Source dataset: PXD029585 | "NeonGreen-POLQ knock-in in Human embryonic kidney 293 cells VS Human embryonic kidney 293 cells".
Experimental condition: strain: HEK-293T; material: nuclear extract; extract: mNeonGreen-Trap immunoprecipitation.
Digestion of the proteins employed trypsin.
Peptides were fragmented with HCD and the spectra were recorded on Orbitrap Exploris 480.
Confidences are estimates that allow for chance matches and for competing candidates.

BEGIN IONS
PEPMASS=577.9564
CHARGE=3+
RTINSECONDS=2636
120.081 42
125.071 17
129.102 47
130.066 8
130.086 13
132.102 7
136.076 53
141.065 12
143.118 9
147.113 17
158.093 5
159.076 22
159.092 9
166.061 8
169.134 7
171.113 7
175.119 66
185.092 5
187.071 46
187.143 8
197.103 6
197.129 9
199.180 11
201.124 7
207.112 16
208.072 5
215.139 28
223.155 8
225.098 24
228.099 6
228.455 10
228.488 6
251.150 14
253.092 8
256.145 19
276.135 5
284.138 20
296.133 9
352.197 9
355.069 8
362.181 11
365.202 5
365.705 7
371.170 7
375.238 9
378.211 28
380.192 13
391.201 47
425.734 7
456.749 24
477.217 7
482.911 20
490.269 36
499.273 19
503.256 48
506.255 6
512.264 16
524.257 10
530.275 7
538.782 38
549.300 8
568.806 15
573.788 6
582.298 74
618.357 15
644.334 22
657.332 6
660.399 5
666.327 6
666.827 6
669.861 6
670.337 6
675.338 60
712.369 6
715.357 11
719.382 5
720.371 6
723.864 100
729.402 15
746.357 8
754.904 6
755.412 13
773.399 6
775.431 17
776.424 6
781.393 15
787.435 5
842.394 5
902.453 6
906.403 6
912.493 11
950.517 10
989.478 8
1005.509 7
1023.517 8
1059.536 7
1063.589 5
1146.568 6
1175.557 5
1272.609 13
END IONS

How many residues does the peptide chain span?
A total of 15 residues.

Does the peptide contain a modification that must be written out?
No reportable modification.

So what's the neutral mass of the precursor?
That works out to 1730.847 Da: (m/z − 1.00728) × 3.

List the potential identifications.
GEVPWSPELGRPHDR
Estimated confidence: very high, 99%

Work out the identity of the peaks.
158.093 -> y1-NH3, 159.076 -> a2, 159.092 -> immonium W, 175.119 -> y1, 187.071 -> b2, 371.170 -> int. PWS, 425.734 -> y7(2+), 482.911 -> y12(3+), 524.257 -> y4, 538.782 -> y9(2+), 573.788 -> y10-NH3(2+), 582.298 -> y10(2+), 666.327 -> y11-H2O(2+), 666.827 -> y11-NH3(2+), 675.338 -> y11(2+), 715.357 -> y12-NH3(2+), 723.864 -> y12(2+), 773.399 -> y13(2+), 1059.536 -> y9-NH3, 1146.568 -> y10-NH3